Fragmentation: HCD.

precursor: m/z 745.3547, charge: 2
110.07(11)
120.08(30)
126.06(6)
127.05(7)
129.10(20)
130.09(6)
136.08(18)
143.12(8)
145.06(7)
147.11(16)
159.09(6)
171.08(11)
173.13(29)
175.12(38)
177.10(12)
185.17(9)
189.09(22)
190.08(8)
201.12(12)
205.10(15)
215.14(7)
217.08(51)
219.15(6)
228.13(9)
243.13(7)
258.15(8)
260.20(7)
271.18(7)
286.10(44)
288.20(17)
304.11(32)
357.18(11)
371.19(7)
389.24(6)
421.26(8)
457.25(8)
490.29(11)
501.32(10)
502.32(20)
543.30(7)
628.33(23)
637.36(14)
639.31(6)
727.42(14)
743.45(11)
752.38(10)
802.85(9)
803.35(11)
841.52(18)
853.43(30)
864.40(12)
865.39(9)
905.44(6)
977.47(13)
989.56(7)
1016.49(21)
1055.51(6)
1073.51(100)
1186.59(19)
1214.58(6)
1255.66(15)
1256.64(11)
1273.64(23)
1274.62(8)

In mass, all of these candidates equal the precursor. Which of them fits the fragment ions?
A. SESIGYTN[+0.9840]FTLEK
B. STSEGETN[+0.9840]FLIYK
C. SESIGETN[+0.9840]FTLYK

Answer A: SESIGYTN[+0.9840]FTLEK. Matched fragment ions of the b and y series: 12 for A, 3 for B and 7 for C.

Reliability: 0.99
Ion assignments: imm. F (120.08), y(1)-H2O (129.10), y(1)-NH3 (130.09), imm. Y (136.08), y(1) (147.11), int. SI-CO (173.13), a(2) (189.09), int. SI (201.12), int. TL (215.14), b(2) (217.08), int. LE (243.13), y(2)-H2O (258.15), b(3)-H2O (286.10), b(3) (304.11), y(3) (389.24), y(4) (490.29), y(5) (637.36), y(6) (752.38), y(7) (853.43), y(8) (1016.49), y(9)-H2O (1055.51), y(9) (1073.51), y(10) (1186.59), y(11) (1273.64)